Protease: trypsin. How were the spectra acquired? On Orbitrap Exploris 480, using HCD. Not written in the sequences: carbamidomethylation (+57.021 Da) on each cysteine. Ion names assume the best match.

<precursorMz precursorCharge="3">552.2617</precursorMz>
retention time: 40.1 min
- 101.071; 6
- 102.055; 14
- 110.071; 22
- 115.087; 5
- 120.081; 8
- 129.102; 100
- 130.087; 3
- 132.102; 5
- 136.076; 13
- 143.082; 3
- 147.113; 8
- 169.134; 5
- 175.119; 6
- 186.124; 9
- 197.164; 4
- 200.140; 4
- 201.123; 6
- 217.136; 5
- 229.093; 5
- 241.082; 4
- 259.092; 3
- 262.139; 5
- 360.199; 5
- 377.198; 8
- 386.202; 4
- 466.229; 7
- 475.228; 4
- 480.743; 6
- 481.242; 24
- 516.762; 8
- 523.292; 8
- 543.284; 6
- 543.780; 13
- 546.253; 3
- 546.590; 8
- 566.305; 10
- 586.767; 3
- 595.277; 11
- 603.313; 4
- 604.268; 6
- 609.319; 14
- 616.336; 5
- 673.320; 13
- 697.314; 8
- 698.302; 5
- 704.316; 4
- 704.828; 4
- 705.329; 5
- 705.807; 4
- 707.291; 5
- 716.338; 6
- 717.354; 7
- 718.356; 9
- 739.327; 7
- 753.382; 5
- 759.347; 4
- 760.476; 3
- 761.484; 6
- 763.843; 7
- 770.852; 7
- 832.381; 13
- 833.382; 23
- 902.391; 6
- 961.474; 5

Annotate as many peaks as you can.
* 262.139 = y(2)
* 466.229 = y(4)
* 739.327 = y(7)
* 902.391 = y(8)
* 707.291 = y(13)^2
* 763.843 = y(14)^2
* 616.336 = b(6)
* 753.382 = b(7)
* 377.198 = b(7)^2
* 595.277 = b(11)^2
* 697.314 = b(13)^2
* 698.302 = y(13)-H2O^2
* 586.767 = b(11)-NH3^2
* 546.253 = prec-H2O^3
* 546.590 = prec-NH3^3
* 102.055 = immonium E
* 110.071 = immonium H
* 120.081 = immonium F
* 136.076 = immonium Y

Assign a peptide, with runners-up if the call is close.
KLESSAHYSADFGKD
Posterior probability: 99%